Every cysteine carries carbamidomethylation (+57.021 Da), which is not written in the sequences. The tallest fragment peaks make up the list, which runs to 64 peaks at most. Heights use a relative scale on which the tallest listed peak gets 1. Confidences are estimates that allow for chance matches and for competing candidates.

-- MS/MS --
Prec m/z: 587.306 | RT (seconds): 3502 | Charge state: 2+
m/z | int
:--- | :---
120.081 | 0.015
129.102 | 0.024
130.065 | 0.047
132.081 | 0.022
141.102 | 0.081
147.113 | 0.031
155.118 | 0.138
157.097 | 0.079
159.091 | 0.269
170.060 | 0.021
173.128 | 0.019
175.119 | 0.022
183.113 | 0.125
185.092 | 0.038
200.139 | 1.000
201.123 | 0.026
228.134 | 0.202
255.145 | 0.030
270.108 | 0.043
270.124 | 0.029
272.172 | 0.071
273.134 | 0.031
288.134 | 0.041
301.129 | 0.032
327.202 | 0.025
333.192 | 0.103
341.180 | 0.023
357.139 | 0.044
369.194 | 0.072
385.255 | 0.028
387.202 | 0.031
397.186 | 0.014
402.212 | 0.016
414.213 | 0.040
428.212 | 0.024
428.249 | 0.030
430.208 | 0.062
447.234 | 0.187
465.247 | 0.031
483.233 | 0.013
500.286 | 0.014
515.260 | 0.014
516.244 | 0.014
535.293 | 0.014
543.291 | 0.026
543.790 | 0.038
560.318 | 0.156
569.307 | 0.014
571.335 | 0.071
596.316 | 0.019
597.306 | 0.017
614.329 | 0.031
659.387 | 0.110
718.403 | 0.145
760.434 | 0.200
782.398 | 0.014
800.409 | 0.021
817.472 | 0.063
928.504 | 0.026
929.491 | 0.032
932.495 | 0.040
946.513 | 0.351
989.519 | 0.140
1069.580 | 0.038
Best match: SPGDVFWIPR (99%)
Modifications: none
Elemental formula: C56H80N14O14
Calculated mass: 1172.5978 Da
Explained intensity: 24%
Bond coverage: 9 of 9
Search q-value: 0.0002
Observed mass: 1172.597 Da
Specificity: one end was not made by the enzyme
Order not fixed by the main ion series: none
What each peak is: 175.119 y1; 272.172 y2; 385.255 y3; 571.335 y4; 718.403 y5; 817.472 y6; 932.495 y7; 989.519 y8; 543.790 y9++; 185.092 b2; 357.139 b4; 255.145 y2-NH3; 157.097 a2; 270.108 internal PGD; 516.244 internal PGDVF; 120.081 immonium F; 159.091 immonium W

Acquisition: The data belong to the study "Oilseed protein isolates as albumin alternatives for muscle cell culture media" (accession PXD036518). Sample conditions: organism: Brassica napus; material: rapeseed protein isolate; extract: alkaline extraction, acid precipitation, soluble at pH 7.2, ultrafiltration 3 kDa. Enzymatic digestion was performed using trypsin. Fragmentation by HCD; spectra measured on Orbitrap Exploris 480.